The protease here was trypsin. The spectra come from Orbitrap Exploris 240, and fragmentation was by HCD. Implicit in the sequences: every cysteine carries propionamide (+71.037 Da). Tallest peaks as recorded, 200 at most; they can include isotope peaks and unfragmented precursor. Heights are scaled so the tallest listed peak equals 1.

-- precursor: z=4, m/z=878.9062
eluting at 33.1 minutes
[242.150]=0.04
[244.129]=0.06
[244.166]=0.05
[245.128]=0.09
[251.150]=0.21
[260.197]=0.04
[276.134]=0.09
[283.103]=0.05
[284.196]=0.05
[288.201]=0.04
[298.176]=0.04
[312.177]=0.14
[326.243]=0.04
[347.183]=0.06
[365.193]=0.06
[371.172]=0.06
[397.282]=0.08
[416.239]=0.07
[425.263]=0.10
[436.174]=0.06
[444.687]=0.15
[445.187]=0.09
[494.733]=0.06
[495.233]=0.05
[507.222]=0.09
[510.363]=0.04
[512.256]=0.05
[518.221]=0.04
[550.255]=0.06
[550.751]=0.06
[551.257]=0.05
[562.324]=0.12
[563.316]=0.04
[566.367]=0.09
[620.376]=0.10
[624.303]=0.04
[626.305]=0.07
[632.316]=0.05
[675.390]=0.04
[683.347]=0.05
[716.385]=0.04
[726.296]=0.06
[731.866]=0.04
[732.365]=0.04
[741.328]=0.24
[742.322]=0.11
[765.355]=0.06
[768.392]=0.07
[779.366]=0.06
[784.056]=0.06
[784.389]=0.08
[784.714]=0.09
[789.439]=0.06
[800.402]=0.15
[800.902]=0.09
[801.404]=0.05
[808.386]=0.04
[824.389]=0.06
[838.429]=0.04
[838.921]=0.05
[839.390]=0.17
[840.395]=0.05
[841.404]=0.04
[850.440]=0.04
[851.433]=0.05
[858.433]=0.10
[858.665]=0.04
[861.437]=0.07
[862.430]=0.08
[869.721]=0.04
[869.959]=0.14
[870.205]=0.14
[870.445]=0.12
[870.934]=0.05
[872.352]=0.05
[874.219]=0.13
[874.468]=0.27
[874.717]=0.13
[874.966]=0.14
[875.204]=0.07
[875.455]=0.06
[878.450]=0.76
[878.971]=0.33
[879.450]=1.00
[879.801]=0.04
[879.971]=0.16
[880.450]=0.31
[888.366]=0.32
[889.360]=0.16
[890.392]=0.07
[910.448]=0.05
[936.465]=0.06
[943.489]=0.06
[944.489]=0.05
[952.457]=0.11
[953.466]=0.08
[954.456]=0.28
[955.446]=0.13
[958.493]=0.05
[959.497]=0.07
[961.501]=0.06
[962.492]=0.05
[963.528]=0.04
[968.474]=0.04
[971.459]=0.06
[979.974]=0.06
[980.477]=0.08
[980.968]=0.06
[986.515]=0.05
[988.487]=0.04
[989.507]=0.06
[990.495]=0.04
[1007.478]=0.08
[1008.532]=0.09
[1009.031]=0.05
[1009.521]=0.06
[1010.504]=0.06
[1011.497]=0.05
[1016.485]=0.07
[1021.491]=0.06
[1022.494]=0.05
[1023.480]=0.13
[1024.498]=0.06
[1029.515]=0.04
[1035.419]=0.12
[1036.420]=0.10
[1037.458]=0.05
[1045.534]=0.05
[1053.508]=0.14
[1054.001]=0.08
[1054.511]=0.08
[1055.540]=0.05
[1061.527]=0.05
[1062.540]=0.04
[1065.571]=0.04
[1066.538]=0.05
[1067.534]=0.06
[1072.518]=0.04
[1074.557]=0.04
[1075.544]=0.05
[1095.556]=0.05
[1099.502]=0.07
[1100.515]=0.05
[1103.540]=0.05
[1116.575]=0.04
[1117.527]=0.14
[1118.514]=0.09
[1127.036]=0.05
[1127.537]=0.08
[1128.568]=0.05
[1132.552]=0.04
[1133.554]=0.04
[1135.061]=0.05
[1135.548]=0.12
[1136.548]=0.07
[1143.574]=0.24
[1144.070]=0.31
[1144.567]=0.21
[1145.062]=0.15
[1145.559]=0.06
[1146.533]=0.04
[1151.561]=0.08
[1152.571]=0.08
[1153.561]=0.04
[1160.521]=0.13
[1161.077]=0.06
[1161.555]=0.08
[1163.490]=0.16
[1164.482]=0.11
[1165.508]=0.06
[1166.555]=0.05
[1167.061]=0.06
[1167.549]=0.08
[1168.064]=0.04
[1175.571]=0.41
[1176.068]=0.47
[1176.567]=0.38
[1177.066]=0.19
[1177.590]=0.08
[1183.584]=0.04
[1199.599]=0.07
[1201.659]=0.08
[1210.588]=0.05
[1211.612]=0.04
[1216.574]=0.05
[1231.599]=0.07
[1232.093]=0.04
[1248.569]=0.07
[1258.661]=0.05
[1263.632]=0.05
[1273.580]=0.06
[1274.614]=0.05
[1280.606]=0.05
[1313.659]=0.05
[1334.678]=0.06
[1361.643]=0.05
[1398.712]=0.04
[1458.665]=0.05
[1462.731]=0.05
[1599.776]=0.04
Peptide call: HLNFNDM(ox)FQPFFDMIHQAQQAM(ox)NLHLHR
ID confidence: very high
Mods: oxidation on M7 and oxidation on M22; Share of listed intensity explained: 35%
Ions assigned: {"251.150": "b2", "312.177": "y2", "347.183": "b3-H2O", "365.193": "b3", "371.172": "b6^2", "425.263": "y3", "436.174": "b7-NH3^2", "444.687": "b7^2", "445.187": "b7^2 iso1", "507.222": "int(PFFD)", "512.256": "b4", "518.221": "b8^2", "562.324": "y4", "626.305": "b5", "632.316": "y10^2", "731.866": "y12^2", "732.365": "y12^2 iso1", "741.328": "b6", "784.056": "y19^3", "784.389": "y19^3 iso1", "789.439": "y6", "800.402": "y13^2", "800.902": "y13^2 iso1", "801.404": "y13^2 iso2", "888.366": "b7", "936.465": "y7", "971.459": "y16-NH3^2", "979.974": "y16^2", "980.477": "y16^2 iso1", "990.495": "y8-NH3", "1035.419": "b8", "1036.420": "b8 iso1", "1053.508": "y17^2", "1054.001": "y17^2 iso1", "1054.511": "y17^2 iso2", "1099.502": "b9-CH4SO", "1118.514": "y18-NH3^2", "1127.036": "y18^2", "1127.537": "y18^2 iso1", "1143.574": "y19-CH4SO^2", "1144.070": "y19-CH4SO^2 iso1", "1144.567": "y19-CH4SO^2 iso2", "1145.062": "y19-CH4SO^2 iso3", "1163.490": "b9", "1166.555": "y19-H2O^2", "1167.061": "y19-H2O^2 iso1", "1175.571": "y19^2", "1176.068": "y19^2 iso1", "1176.567": "y19^2 iso2", "1177.066": "y19^2 iso3", "1263.632": "y10", "1334.678": "y11", "1462.731": "y12", "1599.776": "y13"}